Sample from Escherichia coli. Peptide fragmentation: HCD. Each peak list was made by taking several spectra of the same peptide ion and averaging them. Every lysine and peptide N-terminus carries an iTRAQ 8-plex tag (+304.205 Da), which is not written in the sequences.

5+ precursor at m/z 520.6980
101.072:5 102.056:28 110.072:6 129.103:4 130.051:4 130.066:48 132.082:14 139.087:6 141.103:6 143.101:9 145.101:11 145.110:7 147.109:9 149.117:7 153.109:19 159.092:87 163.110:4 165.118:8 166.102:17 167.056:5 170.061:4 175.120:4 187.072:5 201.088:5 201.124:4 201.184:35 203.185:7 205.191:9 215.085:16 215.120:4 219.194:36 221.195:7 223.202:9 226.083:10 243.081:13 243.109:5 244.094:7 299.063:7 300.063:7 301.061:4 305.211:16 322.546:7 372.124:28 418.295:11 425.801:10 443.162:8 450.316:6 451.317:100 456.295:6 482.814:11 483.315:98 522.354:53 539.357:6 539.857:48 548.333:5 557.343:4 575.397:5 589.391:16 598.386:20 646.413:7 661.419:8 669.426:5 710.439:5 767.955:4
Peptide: LKDLVNQDGGENWAK
Estimated probability: 99%
Chemical formula: C94[13C]21H187N30[15N]3O34
Share of listed intensity explained: 52%
Cleavages seen: 10 of 14
Protein's organism: Escherichia coli
Identified fragments:
451.317 y1
522.354 y2
418.295 b1
425.801 b2²⁺
483.315 b3²⁺
539.857 b4²⁺
589.391 b5²⁺
646.413 b6²⁺
710.439 b7²⁺
767.955 b8²⁺
187.072 GE internal
243.109 NQ internal
244.094 QD internal
548.333 KD internal
661.419 KDL internal
101.072 Q immonium
102.056 E immonium
159.092 W immonium
305.211 cleaved tag